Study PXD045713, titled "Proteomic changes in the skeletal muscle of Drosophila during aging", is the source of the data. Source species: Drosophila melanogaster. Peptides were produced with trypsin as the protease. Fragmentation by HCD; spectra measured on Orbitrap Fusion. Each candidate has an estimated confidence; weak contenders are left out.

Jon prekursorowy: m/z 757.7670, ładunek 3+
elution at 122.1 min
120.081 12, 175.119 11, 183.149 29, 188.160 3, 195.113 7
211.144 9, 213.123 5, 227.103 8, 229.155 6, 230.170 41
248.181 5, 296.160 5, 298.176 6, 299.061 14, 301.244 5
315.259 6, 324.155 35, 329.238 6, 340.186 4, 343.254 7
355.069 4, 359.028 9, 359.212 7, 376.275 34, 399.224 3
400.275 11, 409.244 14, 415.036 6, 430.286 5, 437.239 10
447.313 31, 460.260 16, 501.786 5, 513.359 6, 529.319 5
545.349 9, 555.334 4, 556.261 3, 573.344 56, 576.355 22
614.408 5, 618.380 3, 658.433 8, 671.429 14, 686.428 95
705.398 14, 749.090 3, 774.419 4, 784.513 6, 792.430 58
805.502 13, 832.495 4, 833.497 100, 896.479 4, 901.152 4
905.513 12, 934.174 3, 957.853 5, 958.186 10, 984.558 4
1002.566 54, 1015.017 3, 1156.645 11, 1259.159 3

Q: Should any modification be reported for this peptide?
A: Yes. The peptide carries the following: a TMT 6/10/11-plex tag on the N-terminus and a TMT 6/10/11-plex tag on K16.

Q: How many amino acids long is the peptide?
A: Its length is 16 residues.

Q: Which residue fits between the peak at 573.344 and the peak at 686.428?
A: A difference of 113.084 is observed; it matches leucine or isoleucine (L/I), residue mass 113.084.

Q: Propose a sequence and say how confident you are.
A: [TMT6plex]-ETLIFPPEIPISEEAK[TMT6plex]
Probability correct: 99%
Next best: none

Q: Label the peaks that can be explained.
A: 376.275: y_1; 447.313: y_2; 576.355: y_3; 705.398: y_4; 792.430: y_5; 905.513: y_6; 1002.566: y_7; 501.786: y_7^2; 359.212: b_1; 460.260: b_2; 573.344: b_3; 686.428: b_4; 833.497: b_5; 1156.645: b_8; 430.286: y_2-NH3; 774.419: y_5-H2O; 984.558: y_7-H2O; 555.334: b_3-H2O; 545.349: a_3; 658.433: a_4; 805.502: a_5; 183.149: internal IP-CO; 195.113: internal PP; 211.144: internal IP; 227.103: internal PE; 298.176: internal PIS; 324.155: internal PPE; 340.186: internal PEI; 437.239: internal PPEI; 556.261: internal PISEE; 120.081: F immonium; 230.170: whole tag

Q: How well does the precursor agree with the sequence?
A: theoretical_mz=757.7678; error=-1.0 ppm.